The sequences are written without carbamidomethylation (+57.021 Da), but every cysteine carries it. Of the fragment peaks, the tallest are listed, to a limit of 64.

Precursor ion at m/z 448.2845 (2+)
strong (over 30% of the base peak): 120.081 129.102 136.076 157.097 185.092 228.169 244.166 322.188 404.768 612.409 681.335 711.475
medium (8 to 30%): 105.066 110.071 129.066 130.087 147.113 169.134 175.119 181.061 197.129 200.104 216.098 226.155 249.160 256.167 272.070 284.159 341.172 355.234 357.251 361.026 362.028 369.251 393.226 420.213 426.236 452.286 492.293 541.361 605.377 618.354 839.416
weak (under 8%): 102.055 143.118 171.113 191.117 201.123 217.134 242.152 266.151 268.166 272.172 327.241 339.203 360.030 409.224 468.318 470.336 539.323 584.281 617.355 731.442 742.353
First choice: SPVAAILPK
Reliability: firm
Molecular formula: C42H74N10O11
Calculated mass: 894.5539 Da
Error: +0.7 ppm
Protein: Ectonucleotide pyrophosphatase/phosphodiesterase family member 5 (ENPP5, A0A3Q2HFH0)
Position in protein: 267-275
Organism: Equus caballus
Measured neutral mass: 894.554 Da
Order not fixed by the main ion series: none
Annotated peaks: 129.102 = y1-H2O | 130.087 = y1-NH3 | 143.118 = int. VA-CO | 147.113 = y1 | 157.097 = a2 | 169.134 = int. PV-CO | 171.113 = int. VA | 185.092 = b2 | 197.129 = int. PV | 226.155 = y2-H2O | 242.152 = int. VAA | 244.166 = y2 | 256.167 = a3 | 266.151 = b3-H2O | 268.166 = int. PVA | 284.159 = b3 | 339.203 = int. PVAA | 355.234 = int. VAAI | 357.251 = y3 | 369.251 = int. AAIL | 404.768 = y8++ | 426.236 = b5 | 452.286 = int. PVAAI | 470.336 = y4 | 539.323 = b6 | 612.409 = y6 | 711.475 = y7 | 731.442 = b8-H2O

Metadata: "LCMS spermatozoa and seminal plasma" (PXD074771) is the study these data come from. Taxonomy: Equus caballus. Recorded for this sample: material: seminal plasma. Digestion of the proteins employed trypsin. Instrument: Q Exactive HF; fragmentation: HCD.